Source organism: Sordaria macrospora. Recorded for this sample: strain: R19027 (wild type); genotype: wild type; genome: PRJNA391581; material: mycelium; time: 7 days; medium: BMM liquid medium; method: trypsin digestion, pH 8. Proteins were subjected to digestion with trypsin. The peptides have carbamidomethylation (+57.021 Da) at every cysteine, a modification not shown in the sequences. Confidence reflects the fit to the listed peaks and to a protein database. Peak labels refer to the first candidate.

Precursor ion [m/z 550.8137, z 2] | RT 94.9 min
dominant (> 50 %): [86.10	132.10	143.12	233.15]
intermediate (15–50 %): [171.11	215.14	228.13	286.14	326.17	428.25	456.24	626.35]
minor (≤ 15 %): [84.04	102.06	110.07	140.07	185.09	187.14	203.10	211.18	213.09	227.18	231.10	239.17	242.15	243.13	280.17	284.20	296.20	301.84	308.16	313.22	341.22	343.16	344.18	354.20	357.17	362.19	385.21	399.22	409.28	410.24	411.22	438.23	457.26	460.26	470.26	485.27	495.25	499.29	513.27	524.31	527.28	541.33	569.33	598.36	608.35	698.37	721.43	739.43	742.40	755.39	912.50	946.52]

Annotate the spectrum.
imm(E-18) 84.04, imm(L/I) 86.10, imm(E) 102.06, y1 132.10, a2 143.12, b2 171.11, internal ET-28 203.10, internal ET-18 213.09, y2-18 215.14, internal II 227.18, b3 228.13, internal ET 231.10, y2 233.15, internal IE 243.13, internal GII 284.20, internal GLD 286.14, a4 313.22, b4 341.22, internal GLDG 343.16, y3-18 344.18, y3 362.19, internal VGLD 385.21, internal LDGI 399.22, a5 428.25, b5-18 438.23, b5 456.24, y4-18 457.26, a6 485.27, b6-18 495.25, b6 513.27, a7 598.36, b7 626.35, b8-18 721.43, b8 739.43, y7-18 742.40, y9-18 912.50

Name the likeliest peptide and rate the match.
1) AVGLDGIIETL | almost certain

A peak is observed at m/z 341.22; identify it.
m/z 341.22 is due to b4, that is, the first 4 residues (AVGL), charge 1+.

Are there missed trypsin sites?
Missed sites: 0.

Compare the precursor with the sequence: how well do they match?
theoretical_mz=550.8135; error=+0.3 ppm.

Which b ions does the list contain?
b2, b3, b4, b5, b6, b7 and b8.